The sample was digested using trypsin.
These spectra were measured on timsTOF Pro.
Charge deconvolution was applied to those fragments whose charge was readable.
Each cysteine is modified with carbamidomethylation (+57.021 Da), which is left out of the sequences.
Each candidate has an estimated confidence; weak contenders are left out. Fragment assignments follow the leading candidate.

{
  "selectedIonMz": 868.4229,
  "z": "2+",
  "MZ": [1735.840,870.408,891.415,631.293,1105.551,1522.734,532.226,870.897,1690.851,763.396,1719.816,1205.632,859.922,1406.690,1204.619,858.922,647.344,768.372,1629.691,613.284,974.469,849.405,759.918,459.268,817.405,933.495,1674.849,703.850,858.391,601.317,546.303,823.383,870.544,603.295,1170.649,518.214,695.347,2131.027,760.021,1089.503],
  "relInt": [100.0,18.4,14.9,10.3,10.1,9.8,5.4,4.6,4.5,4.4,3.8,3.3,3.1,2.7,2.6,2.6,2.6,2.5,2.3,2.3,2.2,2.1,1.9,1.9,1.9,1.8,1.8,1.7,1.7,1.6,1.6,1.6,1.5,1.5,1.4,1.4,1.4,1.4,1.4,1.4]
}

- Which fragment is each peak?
  1735.84: parent, 891.42: y8, 631.29: b6, 1105.55: y9, 532.23: b5, 1205.63: y10 iso1, 859.92: parent-17^2, 1406.69: y12, 1204.62: y10, 647.34: y6, 768.37: y13^2, 613.28: b6-18, 974.47: b8, 459.27: y4, 703.85: y12^2, 546.30: y5, 603.30: a6, 1089.50: b9

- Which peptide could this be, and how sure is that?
  SLESDVK(+86.04)EDTSGNLR (prob. 90%)

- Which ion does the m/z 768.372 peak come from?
  m/z 768.372 is assigned as y13^2, that is, the last 13 residues (ESDVKEDTSGNLR), charge 2+.

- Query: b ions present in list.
  b5, b6, b8 and b9.